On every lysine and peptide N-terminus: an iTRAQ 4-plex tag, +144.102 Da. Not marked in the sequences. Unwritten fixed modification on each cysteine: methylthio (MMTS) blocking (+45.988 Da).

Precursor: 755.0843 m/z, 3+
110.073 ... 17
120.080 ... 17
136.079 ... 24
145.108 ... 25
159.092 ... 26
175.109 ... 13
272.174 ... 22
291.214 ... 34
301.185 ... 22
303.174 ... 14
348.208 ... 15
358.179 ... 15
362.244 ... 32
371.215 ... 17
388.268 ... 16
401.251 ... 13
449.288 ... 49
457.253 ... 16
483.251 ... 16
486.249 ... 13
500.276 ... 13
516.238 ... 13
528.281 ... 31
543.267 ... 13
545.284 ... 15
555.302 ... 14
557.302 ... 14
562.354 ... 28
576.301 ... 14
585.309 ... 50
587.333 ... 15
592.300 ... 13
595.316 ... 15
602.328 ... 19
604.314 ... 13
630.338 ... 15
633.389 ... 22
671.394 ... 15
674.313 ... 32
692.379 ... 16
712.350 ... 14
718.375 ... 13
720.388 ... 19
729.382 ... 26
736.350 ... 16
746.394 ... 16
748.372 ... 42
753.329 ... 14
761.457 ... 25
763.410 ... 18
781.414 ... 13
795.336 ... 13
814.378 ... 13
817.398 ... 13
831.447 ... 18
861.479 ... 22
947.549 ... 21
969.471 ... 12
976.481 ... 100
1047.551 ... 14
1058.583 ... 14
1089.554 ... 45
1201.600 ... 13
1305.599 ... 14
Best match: SAPGAGYLDLVQSVGAAISAK (prob. 99%)
Molecular formula: C95[13C]6H167N25[15N]2O31
Mass error: -6.7 ppm
Matched intensity: 43%
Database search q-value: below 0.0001
Protein: Fructose-bisphosphate aldolase (DN052_07805, A0A2W1KP96)
Residues: 250-270
Precursor neutral mass: 2262.231 Da
Order not fixed by the main ion series: S1-A2, P3-G4, L8-D9, V11-Q12, S13-V14, G15-A16
Fragment ions:
m/z 976.481: b9
m/z 585.309: b6
m/z 449.288: y3
m/z 1089.554: b10
m/z 748.372: b7
m/z 291.214: y1
m/z 362.244: y2
m/z 528.281: b5
m/z 562.354: y4
m/z 145.108: intact tag
m/z 761.457: y7
m/z 633.389: y5
m/z 947.549: y9
m/z 831.447: y15-NH3^2+
m/z 457.253: b4
m/z 1058.583: y10-NH3
m/z 303.174: b2

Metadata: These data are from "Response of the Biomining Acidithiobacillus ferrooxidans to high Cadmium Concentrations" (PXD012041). Sampled organism(s): Acidithiobacillus ferrooxidans ATCC 53993. Conditions of this sample: strain: ATCC 53993; material: cells; itraq mix: control (114), adapted to 100 mM CdSO4 (115), 60 min shock in 75 mM CdSO4 (116). The protein sample was treated with trypsin for digestion. Run on TripleTOF 5600.